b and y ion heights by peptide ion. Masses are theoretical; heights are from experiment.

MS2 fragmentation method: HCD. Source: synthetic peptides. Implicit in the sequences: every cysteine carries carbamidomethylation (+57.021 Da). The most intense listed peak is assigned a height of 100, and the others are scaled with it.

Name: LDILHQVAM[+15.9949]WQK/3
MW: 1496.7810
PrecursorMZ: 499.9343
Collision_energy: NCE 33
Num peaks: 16
147.113 64 y1
229.118 93 b2
275.171 19 y2
342.202 11 b3
461.251 35 y3
522.258 100 y8++
578.800 30 y9++
608.286 20 y4
635.342 18 y10++
679.323 48 y5
692.856 66 y11++
720.404 10 b6
778.392 44 y6
906.450 69 y7
1043.509 35 y8
1156.593 8 y9

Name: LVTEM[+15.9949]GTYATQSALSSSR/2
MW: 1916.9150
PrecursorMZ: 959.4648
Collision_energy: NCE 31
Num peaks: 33
175.119 21 y1
213.160 54 b2
262.151 18 y2
314.207 14 b3
349.183 35 y3
436.215 75 y4
443.250 14 b4
504.259 1 y10++
549.299 28 y5
585.791 1 y11++
590.285 8 b5
620.336 27 y6
636.315 1 y12++
647.307 7 b6
707.368 53 y7
738.343 1 y14++
748.355 7 b7
802.865 1 y15++
835.427 42 y8
853.388 2 y16++
902.923 2 y17++
911.418 4 b8
936.474 90 y9
982.455 3 b9
1007.512 100 y10
1170.575 60 y11
1271.623 20 y12
1298.593 1 b12
1328.644 53 y13
1475.679 16 y14
1569.746 1 b15
1604.722 3 y15
1705.770 4 y16

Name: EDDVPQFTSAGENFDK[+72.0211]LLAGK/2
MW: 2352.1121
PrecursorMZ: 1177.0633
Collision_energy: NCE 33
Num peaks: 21
147.113 23 y1
204.134 70 y2
245.077 7 b2
275.171 98 y3
360.104 100 b3
388.255 73 y4
459.172 11 b4
501.340 44 y5
701.456 50 y6
816.483 24 y7
932.400 9 b8
947.981 9 y17++
963.551 15 y8
1077.594 24 y9
1206.636 9 y10
1263.658 65 y11
1334.695 25 y12
1421.727 50 y13
1522.775 43 y14
1669.843 24 y15
1894.954 10 y17

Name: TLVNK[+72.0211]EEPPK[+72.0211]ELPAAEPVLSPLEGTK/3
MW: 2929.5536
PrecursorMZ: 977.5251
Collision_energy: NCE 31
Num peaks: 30
147.113 53 y1
215.139 34 b2
248.160 16 y2
305.182 5 y3
314.207 14 b3
520.803 15 y10++
585.324 15 y11++
628.366 12 b5
644.361 48 y6
656.361 5 y13++
704.888 31 y14++
731.393 29 y7
757.409 2 b6
844.477 21 y8
886.452 72 b7
1023.062 7 y19++
1040.599 100 y10
1080.557 2 b9
1087.583 3 y20++
1144.107 5 b20++
1169.641 29 y11
1240.678 17 y12
1280.673 6 b10
1311.715 12 y13
1313.697 7 b23++
1358.718 4 y24++
1392.731 2 b25++
1408.768 12 y14
1851.011 1 y17
1890.969 3 b16

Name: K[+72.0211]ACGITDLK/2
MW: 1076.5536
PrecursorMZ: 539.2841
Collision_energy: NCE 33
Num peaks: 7
147.113 58 y1
260.197 12 y2
272.160 11 b2
476.271 9 y4
489.213 15 b4
589.356 13 y5
646.377 100 y6

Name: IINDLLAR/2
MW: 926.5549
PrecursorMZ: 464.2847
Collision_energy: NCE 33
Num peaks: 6
175.119 76 y1
227.175 23 b2
246.156 33 y2
341.218 21 b3
359.240 68 y3
472.324 100 y4

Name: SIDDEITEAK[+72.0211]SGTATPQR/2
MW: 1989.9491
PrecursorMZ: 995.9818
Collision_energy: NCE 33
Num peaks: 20
175.119 17 y1
201.123 17 b2
316.150 8 b3
400.230 63 y3
431.177 10 b4
501.278 20 y4
560.220 15 b5
673.304 5 b6
673.363 6 y6
730.384 31 y7
774.352 3 b7
817.416 73 y8
903.394 3 b8
952.466 3 y17++
1017.532 49 y9
1088.569 60 y10
1217.612 40 y11
1318.660 100 y12
1431.744 24 y13
1560.786 3 y14

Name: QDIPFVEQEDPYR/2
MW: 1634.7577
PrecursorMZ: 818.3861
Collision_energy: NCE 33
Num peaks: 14
175.119 17 y1
244.093 56 b2
357.177 32 b3
435.235 63 y3
550.262 5 y4
601.298 3 b5
640.301 10 y10++
679.305 4 y5
807.363 8 y6
936.406 27 y7
1035.474 24 y8
1182.543 12 y9
1279.595 100 y10
1392.679 4 y11

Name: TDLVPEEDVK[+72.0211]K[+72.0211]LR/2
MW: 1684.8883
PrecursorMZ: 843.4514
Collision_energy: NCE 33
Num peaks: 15
175.119 6 y1
217.082 22 b2
288.203 2 y2
330.166 47 b3
429.234 4 b4
488.319 3 y3
629.338 16 y9++
678.872 1 y10++
688.435 5 y4
787.504 10 y5
902.531 7 y6
1031.573 12 y7
1160.616 9 y8
1257.668 100 y9
1356.737 2 y10

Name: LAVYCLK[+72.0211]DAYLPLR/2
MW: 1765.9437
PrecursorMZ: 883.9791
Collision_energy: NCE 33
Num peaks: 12
175.119 68 y1
185.128 84 b2
284.197 38 b3
288.203 4 y2
385.256 100 y3
498.340 43 y4
661.403 23 y5
732.440 73 y6
847.467 77 y7
1047.583 100 y8
1106.555 16 b9
1160.667 65 y9